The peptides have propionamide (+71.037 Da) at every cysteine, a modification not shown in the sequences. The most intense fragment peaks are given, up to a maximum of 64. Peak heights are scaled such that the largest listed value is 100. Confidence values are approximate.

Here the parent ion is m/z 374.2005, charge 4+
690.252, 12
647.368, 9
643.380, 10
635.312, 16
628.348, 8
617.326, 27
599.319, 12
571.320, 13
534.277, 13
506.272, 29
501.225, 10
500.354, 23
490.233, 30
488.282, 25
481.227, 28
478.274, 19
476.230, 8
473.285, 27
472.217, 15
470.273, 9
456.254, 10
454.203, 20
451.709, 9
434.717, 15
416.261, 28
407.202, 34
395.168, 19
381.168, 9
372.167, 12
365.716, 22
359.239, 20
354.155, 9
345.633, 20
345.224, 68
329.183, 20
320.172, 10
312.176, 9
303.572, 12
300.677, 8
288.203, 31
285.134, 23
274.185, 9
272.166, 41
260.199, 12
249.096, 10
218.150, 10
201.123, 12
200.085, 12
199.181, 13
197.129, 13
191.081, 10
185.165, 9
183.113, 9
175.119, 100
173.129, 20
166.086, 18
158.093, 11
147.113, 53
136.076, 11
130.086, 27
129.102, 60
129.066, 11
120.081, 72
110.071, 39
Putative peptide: EREGLEHQVAGLR, probability 0.99
Modified residues: none; Mass error: -1.2 ppm; Explained intensity: 30%; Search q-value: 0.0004; Source protein: FYVE and coiled-coil domain autophagy adaptor 1 (FYCO1, A0AAA9SH98); Residues: 923-935; Species: Bos taurus; Neutral mass: 1492.773 Da
Identified fragments:
immonium H 110.071
y1-NH3 158.093
y1 175.119
y2 288.203
y3 345.224
EHQ internal 395.168
y4 416.261
b4-H2O 454.203
REGL internal 456.254
b4 472.217
b8-H2O^2 481.227
b8^2 490.233
Another precursor seems to contribute: RYSVEEALR, 3+, precursor 374.87. Ions: b2 320.172, y3 359.239, b3 407.202, y4 488.282, b4 506.272, y5 617.326, b5 635.312

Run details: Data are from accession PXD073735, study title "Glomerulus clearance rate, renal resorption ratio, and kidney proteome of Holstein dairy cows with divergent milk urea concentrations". Species of origin: Bos taurus. Conditions of this sample: strain: German Holstein; material: kidney cortex and medulla; medium: total mixed ration, 15% crude protein. For digestion, trypsin was used. Instrument: Q Exactive HF.